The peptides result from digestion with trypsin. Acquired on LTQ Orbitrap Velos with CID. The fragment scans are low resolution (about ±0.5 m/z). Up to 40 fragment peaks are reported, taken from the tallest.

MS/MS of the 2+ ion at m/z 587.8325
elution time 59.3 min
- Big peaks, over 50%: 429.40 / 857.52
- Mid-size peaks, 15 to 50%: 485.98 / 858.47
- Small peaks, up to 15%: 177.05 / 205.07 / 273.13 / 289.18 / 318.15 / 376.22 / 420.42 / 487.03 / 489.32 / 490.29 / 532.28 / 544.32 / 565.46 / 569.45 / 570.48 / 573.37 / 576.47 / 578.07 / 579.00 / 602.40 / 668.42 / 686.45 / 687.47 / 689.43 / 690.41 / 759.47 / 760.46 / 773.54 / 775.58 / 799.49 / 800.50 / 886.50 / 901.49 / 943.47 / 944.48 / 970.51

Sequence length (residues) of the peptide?
Number of residues: 11.

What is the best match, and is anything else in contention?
{"GFLPASLISNR": 0.99}

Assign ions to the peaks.
289.18 -> y2, 376.22 -> y3, 489.32 -> y4, 602.40 -> y5, 689.43 -> y6, 760.46 -> y7, 857.52 -> y8, 429.40 -> y8++, 970.51 -> y9, 485.98 -> y9++, 205.07 -> b2, 318.15 -> b3, 573.37 -> b6, 686.45 -> b7, 799.49 -> b8, 886.50 -> b9, 668.42 -> b7-H2O, 177.05 -> a2, 579.00 -> precursor-H2O++, 490.29 -> y4 isotope, 687.47 -> b7 isotope, 690.41 -> y6 isotope, 800.50 -> b8 isotope, 858.47 -> y8 isotope

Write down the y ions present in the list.
y2, y3, y4, y5, y6, y7, y8 and y9.

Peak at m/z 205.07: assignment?
At m/z 205.07: b2, corresponding to the first 2 residues (GF), charge 1+.

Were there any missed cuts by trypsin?
No, none.